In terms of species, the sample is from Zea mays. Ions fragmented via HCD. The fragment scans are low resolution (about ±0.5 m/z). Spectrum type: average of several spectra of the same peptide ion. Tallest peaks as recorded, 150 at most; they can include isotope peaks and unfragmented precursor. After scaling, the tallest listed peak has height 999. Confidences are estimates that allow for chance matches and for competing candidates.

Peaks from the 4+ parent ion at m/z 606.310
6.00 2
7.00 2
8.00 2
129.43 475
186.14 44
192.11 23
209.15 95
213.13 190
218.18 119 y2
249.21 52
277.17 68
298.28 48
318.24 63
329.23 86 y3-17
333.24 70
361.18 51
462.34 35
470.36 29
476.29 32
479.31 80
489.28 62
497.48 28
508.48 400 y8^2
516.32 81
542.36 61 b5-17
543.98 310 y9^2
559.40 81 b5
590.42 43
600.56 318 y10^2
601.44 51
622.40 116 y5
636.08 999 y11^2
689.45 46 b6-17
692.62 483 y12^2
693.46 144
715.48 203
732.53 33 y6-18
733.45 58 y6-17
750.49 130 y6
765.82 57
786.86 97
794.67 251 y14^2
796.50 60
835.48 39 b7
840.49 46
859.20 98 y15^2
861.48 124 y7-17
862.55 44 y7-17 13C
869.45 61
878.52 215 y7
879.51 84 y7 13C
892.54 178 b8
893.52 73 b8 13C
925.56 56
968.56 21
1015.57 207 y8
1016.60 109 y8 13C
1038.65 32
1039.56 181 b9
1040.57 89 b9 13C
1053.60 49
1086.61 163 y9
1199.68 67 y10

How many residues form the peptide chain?
The peptide has 21 residues.

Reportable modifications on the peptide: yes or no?
The answer is no.

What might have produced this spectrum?
AKPDFFEGFLALAHQQFEQAK 99%

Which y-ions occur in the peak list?
y2, y5, y6, y7, y8, y9, y10, y11, y12, y14 and y15.

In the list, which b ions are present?
b5, b7, b8 and b9.

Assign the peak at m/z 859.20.
m/z 859.20 is due to y15^2, that is, the last 15 residues (EGFLALAHQQFEQAK), charge 2+.

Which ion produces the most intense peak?
m/z 636.08 is due to y11^2, that is, the last 11 residues (ALAHQQFEQAK), charge 2+.